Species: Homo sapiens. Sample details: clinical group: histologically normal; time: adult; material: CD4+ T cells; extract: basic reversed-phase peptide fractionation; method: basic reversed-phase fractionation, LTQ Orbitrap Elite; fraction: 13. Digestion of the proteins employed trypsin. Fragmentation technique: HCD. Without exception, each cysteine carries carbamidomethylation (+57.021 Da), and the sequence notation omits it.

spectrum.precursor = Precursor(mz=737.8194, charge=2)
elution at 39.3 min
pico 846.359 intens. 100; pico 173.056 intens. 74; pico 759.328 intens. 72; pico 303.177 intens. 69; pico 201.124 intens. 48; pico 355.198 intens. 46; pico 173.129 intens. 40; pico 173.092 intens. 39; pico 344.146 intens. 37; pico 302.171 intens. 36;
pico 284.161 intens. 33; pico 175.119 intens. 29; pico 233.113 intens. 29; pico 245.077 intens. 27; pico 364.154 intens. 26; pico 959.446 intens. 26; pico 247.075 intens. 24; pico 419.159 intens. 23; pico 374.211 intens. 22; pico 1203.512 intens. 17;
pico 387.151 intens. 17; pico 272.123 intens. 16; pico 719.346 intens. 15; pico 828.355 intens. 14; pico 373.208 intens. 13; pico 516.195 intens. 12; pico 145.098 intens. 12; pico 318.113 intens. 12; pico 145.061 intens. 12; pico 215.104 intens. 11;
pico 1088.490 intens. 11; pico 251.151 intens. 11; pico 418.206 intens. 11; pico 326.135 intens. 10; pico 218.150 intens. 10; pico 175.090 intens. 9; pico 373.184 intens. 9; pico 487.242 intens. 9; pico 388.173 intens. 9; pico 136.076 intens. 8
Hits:
1. (+43.01)-EVDEISPEDDQR [near certain, 99%]
Chemical formula: C58H91N17O28 | Calculated mass: 1473.6219 Da | Precursor mass error: +1.6 ppm | Share of listed intensity explained: 62% | Bonds covered: 9 of 11 | From protein: RNA-binding protein 15 (RBM15, Q96T37) | Position in protein: 360-371 | Observed mass: 1473.624 Da | Residues the ladder does not order: P7-D9
Matched peaks:
y7: 846.359
b1: 173.056
y6: 759.328
y2: 303.177
internal-IS: 201.124
internal-IS-CO: 173.129
internal-VDE: 344.146
y1: 175.119
internal-DE: 245.077
y8: 959.446
y10: 1203.512
b3: 387.151
b2: 272.123
y7-H2O: 828.355
b4: 516.195
a1: 145.061
internal-VD: 215.104
y9: 1088.490
y3: 418.206
internal-VDE-H2O: 326.135